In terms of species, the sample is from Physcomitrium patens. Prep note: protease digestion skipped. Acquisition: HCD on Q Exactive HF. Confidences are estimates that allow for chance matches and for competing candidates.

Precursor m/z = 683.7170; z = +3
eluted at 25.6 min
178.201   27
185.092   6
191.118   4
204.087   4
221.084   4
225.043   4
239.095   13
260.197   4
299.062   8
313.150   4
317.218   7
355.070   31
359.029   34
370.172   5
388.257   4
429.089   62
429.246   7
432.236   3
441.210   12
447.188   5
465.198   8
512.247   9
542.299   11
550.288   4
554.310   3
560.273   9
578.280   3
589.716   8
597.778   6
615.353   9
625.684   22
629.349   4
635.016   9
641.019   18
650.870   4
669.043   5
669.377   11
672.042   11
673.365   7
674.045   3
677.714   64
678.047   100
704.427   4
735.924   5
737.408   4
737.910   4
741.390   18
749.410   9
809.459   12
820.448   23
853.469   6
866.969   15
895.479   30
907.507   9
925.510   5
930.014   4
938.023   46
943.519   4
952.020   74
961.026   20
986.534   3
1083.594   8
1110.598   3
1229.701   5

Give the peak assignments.
678.047 -> parent-NH3+++, 952.020 -> b19++, 677.714 -> parent-H2O+++, 895.479 -> b18++, 820.448 -> b8, 866.969 -> b17++, 809.459 -> y16++, 615.353 -> y12++, 907.507 -> y18-NH3++, 749.410 -> b7, 317.218 -> y3, 673.365 -> b13++, 185.092 -> internal-PS, 1229.701 -> y12, 370.172 -> internal-PSAN, 735.924 -> y15++, 737.910 -> b14++ M+1, 388.257 -> y4, 704.427 -> y7, 260.197 -> y2, 191.118 -> a2, 737.408 -> b14++, 650.870 -> y13++, 432.236 -> b4

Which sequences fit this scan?
1. FAGRFGLAPSANRKSTAGLK (prob. 0.99)

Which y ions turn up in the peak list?
y2, y3, y4, y7, y12, y13, y15 and y16.

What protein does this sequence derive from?
PSI-K (LOC112280125, A0A2K1KU02), residues 68 to 87 (other genes whose proteins hold it: 2).

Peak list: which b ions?
b4, b7, b8, b13, b14, b17, b18 and b19.